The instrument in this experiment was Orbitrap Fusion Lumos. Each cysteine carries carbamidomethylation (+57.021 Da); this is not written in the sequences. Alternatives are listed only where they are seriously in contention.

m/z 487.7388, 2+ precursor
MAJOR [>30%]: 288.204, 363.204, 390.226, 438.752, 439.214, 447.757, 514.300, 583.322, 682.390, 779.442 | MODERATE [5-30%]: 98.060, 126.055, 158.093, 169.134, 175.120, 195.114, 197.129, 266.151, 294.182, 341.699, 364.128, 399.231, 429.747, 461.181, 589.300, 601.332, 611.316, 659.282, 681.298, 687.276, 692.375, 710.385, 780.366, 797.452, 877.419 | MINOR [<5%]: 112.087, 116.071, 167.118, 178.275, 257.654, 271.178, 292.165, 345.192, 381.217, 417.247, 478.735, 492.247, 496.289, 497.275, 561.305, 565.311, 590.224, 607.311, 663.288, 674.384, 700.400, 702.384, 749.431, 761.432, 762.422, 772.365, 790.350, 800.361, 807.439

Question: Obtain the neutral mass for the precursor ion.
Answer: Result 973.463 Da; calc: (m/z − 1.00728) × 2.

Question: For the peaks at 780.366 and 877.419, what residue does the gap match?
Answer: The gap equals 97.053 and corresponds to proline (P), which has a residue mass of 97.053.

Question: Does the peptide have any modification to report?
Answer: Yes, the peptide is modified: phosphorylation on S3.

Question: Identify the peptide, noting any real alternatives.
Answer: PPS[Phospho]PDLLR
Posterior probability: 99%
Could also be: none found

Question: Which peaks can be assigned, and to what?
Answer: [(175.12, "y1+"), (288.20, "y2+"), (780.37, "y6+"), (877.42, "y7+"), (439.21, "y7++"), (195.11, "b2+"), (687.28, "b6+"), (800.36, "b7+"), (158.09, "y1-NH3+"), (271.18, "y2-NH3+"), (682.39, "y6-H3PO4+"), (341.70, "y6-H3PO4++"), (779.44, "y7-H3PO4+"), (390.23, "y7-H3PO4++"), (589.30, "b6-H3PO4+"), (702.38, "b7-H3PO4+"), (167.12, "a2+"), (659.28, "a6+"), (772.37, "a7+"), (438.75, "prec-H3PO4++"), (478.74, "prec-H2O++"), (590.22, "int. PS[Phospho]PDL"), (112.09, "imm. R-NH3")]

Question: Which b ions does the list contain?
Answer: b2, b6 and b7.

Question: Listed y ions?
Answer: y1, y2, y6 and y7.

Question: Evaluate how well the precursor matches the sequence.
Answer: We calculate m/z 487.7390, so the error is -0.4 ppm.

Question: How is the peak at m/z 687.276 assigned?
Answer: The signal at m/z 687.276 corresponds to b6+, namely the first 6 residues (PPSPDL), charge 1+.